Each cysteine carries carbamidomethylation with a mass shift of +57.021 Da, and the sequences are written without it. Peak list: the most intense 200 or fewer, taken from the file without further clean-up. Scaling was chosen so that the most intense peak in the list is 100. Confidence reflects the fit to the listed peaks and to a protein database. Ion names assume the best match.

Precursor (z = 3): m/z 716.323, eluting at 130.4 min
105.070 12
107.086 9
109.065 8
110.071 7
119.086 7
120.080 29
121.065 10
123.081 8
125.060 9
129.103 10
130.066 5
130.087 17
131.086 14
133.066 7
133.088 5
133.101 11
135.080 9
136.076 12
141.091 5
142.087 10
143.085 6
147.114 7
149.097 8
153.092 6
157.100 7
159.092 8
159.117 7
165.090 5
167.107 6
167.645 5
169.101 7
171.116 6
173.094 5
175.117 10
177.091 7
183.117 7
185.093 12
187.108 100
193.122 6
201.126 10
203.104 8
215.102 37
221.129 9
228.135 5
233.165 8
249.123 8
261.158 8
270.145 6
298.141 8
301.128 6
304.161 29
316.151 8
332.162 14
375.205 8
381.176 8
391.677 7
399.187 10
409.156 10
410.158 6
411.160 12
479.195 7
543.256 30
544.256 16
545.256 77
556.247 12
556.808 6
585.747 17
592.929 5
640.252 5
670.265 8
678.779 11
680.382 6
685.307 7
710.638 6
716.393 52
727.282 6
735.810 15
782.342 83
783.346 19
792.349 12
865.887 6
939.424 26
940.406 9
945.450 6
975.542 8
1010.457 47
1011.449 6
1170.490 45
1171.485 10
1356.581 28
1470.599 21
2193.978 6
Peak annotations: 175.117: y1+ | 304.161: y2+ | 556.247: y4+ | 939.424: y7+ | 1010.457: y8+ | 1170.490: y9+ | 585.747: y9++ | 1356.581: y10+ | 678.779: y10++ | 1470.599: y11+ | 735.810: y11++ | 792.349: y12++ | 865.887: y13++ | 215.102: b2+ | 316.151: b3+ | 670.265: y10-NH3++ | 727.282: y11-NH3++ | 298.141: b3-H2O+ | 399.187: b4-H2O+ | 187.108: a2+ | 710.638: precursor-NH3+++ | 185.093: internal TT-H2O | 201.126: internal VT | 203.104: internal TT | 221.129: internal TF-CO | 228.135: internal LN | 233.165: internal FL-CO | 249.123: internal TF | 261.158: internal FL | 301.128: internal NW | 375.205: internal FLN | 110.071: imm H | 120.080: imm F | 159.092: imm W | 1171.485: y9+ isotope
Peptide candidates:
* DVTTFLNWCAE[Methyl]PE[Methyl]HDER: 0.85
PTMs: methylation on E11 and methylation on E13
Molecular formula: C93H135N25O32S
Calculated mass: 2145.9426 Da
Protein: Cytochrome c1, heme protein, mitochondrial (CYT1, P07143)
Residues: 250-266
Precursor neutral mass: 2145.947 Da

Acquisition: The biological material was derived from Saccharomyces cerevisiae. Conditions of this sample: material: mitochondria. The proteins underwent trypsin digestion. Measurements were performed with Orbitrap Exploris 480 as the instrument.